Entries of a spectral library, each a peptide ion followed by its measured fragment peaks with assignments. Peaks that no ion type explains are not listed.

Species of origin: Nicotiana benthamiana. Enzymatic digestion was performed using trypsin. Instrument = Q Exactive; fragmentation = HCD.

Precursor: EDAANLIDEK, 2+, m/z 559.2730
217.081	0.25 <a2>
227.065	0.42 <b2-H2O>
245.076	0.46 <b2>
257.123	0.21 <AAN internal>
258.144	0.48 <y2-H2O>
276.154	0.65 <y2>
298.103	0.71 <b3-H2O>
299.170	0.24 <ANL internal>
316.112	0.29 <b3>
369.140	0.30 <b4-H2O>
391.182	0.96 <y3>
504.266	0.73 <y4>
596.268	0.32 <b6-H2O>
617.348	0.53 <y5>
714.361	0.52 <y6-NH3>
731.397	1.00 <y6>
785.397	0.19 <y7-NH3>
802.433	0.58 <y7>
873.460	0.65 <y8>
Conf.: near certain

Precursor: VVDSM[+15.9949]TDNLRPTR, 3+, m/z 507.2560
171.149	0.61 <a2>
175.119	0.11 <y1>
181.133	0.02 <b2-H2O>
199.144	0.15 <b2>
314.170	0.02 <b3>
373.220	0.10 <y3>
378.727	0.21 <y6^2>
436.241	0.04 <y7^2>
486.766	0.08 <y8^2>
512.295	0.03 <y4-NH3>
528.286	0.05 <y9-CH4SO^2>
560.282	0.04 <y9^2>
571.800	0.34 <y10-CH4SO^2>
603.799	0.25 <y10^2>
629.313	1.00 <y11-CH4SO^2>
652.306	0.08 <y11-H2O^2>
661.313	0.61 <y11^2>
678.847	0.20 <y12-CH4SO^2>
710.847	0.15 <y12^2>
739.417	0.02 <y6-NH3>
854.443	0.02 <y7-NH3>
955.495	0.03 <y8-NH3>
Conf.: near certain

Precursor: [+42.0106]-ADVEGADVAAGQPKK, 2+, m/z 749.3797
187.107	0.16 <DV-CO internal>
215.102	0.08 <DV internal>
226.155	0.19 <PK internal>
229.082	0.25 <b2>
229.117	0.14 <VE internal>
286.139	0.07 <VEG internal>
300.155	0.50 <a3>
328.150	0.89 <b3>
372.261	0.56 <y3>
373.135	0.11 <EGAD internal>
401.169	0.06 <DVEG internal>
457.192	0.25 <b4>
514.213	0.33 <b5>
557.343	0.27 <y5>
585.253	0.15 <b6>
585.810	0.08 <y12^2>
628.379	0.18 <y6>
692.857	0.09 <y14^2>
699.413	0.46 <y7>
700.289	0.09 <b7>
798.482	0.31 <y8>
799.355	0.13 <b8>
913.513	0.45 <y9>
984.550	0.18 <y10>
1024.554	0.07 <y11-NH3>
1041.565	1.00 <y11>
1152.605	0.13 <y12-H2O>
1170.604	0.75 <y12>
Conf.: near certain